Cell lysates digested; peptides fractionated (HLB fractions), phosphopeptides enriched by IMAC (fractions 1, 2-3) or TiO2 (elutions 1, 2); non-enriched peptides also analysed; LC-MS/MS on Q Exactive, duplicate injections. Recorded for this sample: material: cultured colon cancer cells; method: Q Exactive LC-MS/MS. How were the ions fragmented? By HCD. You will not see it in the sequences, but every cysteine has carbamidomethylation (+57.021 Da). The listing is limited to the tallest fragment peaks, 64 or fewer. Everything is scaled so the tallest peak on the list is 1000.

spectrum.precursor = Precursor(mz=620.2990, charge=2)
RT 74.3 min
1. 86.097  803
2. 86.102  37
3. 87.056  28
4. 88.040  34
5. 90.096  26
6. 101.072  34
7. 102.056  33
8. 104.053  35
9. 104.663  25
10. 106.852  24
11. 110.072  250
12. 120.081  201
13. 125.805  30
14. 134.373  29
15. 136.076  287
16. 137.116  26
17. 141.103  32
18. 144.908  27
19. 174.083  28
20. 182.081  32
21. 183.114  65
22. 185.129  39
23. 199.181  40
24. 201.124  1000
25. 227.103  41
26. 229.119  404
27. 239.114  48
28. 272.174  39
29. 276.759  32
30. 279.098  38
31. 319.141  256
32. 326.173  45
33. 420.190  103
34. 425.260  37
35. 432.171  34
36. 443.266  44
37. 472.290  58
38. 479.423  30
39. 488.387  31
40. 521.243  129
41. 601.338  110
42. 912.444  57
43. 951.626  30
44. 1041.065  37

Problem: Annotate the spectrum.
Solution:
y1 +Y: 182.08
y2 +H: 319.14
y3 +T: 420.19
y4 +T: 521.24
b2 +DL: 229.12
a1: 88.04
a2: 201.12
int TH: 239.11
int DY: 279.10
L/I immonium: 86.10
H immonium: 110.07
Y immonium: 136.08

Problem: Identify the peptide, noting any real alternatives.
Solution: DLVDYITTHY
Confidence: almost certain